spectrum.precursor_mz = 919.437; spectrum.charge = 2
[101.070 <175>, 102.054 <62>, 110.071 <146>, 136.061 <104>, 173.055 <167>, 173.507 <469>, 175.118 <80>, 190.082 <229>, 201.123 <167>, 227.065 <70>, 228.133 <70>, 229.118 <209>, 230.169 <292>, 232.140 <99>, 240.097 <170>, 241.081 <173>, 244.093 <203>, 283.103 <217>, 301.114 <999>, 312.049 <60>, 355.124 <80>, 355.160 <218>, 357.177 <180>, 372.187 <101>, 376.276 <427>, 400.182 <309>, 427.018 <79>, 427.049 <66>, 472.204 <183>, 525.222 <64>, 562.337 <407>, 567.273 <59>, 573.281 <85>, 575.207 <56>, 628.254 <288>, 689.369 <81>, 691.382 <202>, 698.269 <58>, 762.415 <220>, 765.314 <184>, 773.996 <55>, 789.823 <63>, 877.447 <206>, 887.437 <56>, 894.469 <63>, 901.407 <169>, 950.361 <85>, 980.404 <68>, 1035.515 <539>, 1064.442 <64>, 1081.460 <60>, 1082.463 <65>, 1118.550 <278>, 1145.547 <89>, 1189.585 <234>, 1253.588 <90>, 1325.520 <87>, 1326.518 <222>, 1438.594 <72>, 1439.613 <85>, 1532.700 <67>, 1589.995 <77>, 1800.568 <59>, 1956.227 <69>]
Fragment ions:
- 376.28: y1 +K(tmt)
- 562.34: y3 +GE
- 691.38: y4 +E
- 762.42: y5 +A
- 877.45: y6 +D
- 1035.52: y8 +GT
- 1253.59: y10 +AM(ox)
- 229.12: b2 +VE
- 357.18: b3 +Q
- 472.20: b4 +D
- 1118.55: y9-64
- 1189.59: y10-64
- 567.27: b5-18
- 201.12: a2
- 887.44: precursor-64^2+
- 101.07: imm Q
- 102.05: imm E
- 230.17: cleaved tag
ID: VEQDLAM(ox)GTDAEGEK(tmt) (secure)
Elemental formula: C72[13C]4H125N18[15N]O31S
Monoisotopic mass: 1836.8614 Da
Explained intensity: 38%
Bond coverage: 10 of 14
Protein match: Syntaxin-binding protein 1 (STXBP1, P61764)
Location: 368-382
Organism: Homo sapiens
Order not fixed by the main ion series: V1-E2, A6-M7, G8-T9, G13-E14

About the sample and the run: This one is from Homo sapiens. Experimental condition: material: pituitary tumour tissue; clinical group: non-functioning pituitary tumour; extract: TiO2 phosphopeptide enrichment; tmt channels: non-invasive/non-recurrent (126), invasive (127, 129), recurrent (130); fraction: bRPLC fraction 12. Cleaved with trypsin. The fragmentation method was HCD, and the measurements were made on LTQ Orbitrap.